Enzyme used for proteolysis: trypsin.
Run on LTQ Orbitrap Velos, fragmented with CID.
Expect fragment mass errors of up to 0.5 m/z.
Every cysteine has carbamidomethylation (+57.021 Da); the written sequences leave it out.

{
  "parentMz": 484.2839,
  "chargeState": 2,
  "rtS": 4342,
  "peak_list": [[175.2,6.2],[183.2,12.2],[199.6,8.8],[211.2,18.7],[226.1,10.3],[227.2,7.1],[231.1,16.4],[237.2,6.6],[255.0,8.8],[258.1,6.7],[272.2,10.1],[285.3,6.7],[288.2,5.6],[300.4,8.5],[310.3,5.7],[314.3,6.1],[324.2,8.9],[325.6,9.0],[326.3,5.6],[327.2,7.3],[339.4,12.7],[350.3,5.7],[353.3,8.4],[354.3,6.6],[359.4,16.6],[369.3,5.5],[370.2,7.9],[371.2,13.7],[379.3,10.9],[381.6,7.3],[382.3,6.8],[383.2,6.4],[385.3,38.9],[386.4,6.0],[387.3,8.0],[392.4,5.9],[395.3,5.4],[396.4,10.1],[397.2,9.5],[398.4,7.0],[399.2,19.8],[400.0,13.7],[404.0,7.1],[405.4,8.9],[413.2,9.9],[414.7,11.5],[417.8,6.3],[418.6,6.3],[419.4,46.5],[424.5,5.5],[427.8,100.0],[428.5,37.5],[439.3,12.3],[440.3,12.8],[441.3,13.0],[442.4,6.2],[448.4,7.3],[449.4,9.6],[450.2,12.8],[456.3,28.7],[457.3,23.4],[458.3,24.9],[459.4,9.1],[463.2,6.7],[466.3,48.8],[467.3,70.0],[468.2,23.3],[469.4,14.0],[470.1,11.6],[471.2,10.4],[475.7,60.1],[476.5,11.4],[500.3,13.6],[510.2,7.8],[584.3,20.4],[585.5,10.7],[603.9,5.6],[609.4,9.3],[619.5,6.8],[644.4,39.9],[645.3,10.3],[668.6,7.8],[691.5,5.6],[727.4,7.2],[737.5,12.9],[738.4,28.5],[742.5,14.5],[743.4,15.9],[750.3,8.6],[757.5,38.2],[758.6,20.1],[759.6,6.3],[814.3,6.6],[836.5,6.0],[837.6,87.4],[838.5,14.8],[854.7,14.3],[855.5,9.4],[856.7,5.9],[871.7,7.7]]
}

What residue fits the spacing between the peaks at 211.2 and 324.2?
The gap amounts to 113.0; the matching residue is leucine or isoleucine (L/I) at residue mass 113.1.

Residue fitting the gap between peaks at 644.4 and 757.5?
Here the gap is 113.1, a match for leucine or isoleucine (L/I) with its residue mass of 113.1.

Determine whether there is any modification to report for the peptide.
No reportable modification.

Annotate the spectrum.
183.2: a2; 211.2: b2; 231.1: y2; 324.2: b3; 379.3: y6^2; 427.8: y7^2; 441.3: y4-NH3; 458.3: y4; 459.4: y4 M+1; 475.7: precursor-H2O^2; 609.4: b5; 644.4: y5; 645.3: y5 M+1; 737.5: b6; 757.5: y6; 758.6: y6 M+1; 836.5: y7-H2O; 837.6: y7-NH3; 838.5: y7-NH3 M+1; 854.7: y7; 855.5: y7 M+1

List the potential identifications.
LPLWVKPD (confidence 0.99)

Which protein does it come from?
Dipeptidase (MXAN_6589, Q1CY13), residues 287 to 294.

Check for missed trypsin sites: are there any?
Count: 0.

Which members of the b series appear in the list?
b2, b3, b5 and b6.

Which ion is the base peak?
m/z 427.8 = y7^2; the last 7 residues (PLWVKPD), charge 2+.